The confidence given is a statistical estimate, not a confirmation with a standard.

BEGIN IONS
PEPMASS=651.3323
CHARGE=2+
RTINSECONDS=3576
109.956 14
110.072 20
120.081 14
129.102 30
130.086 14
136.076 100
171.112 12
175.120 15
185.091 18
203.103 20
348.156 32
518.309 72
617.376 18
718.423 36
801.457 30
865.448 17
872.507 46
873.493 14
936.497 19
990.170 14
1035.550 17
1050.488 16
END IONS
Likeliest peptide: TTYAM[Oxidation]TVPFVR
Estimated probability: 99%
Monoisotopic mass: 1300.6486 Da
Precursor error: +1.1 ppm
Intensity explained: 63%
Bond coverage: 6 of 10
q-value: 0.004
Source protein: Trifunctional enzyme subunit alpha, mitochondrial (Hadha, Q8BMS1)
Protein positions: 269-279
Protein's organism: Mus musculus
Neutral mass: 1300.650 Da
Termini: one end was not made by the enzyme
Residues whose order the peaks leave open: A4-M5, P8-V10
Peak assignments: 120.081 immonium F | 136.076 immonium Y | 175.120 y1 | 185.091 b2-H2O | 203.103 b2 | 348.156 b3-H2O | 518.309 y4 | 617.376 y5 | 718.423 y6 | 801.457 y7-CH4SO | 936.497 y8

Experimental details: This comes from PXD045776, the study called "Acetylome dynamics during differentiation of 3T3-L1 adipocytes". Taxonomy: Mus musculus. Conditions of this sample: strain: 3T3-L1; material: differentiating adipocyte cells; extract: acetyl-lysine peptide immunoaffinity enrichment. Enzyme: trypsin. The experiment used Q Exactive HF as its mass spectrometer.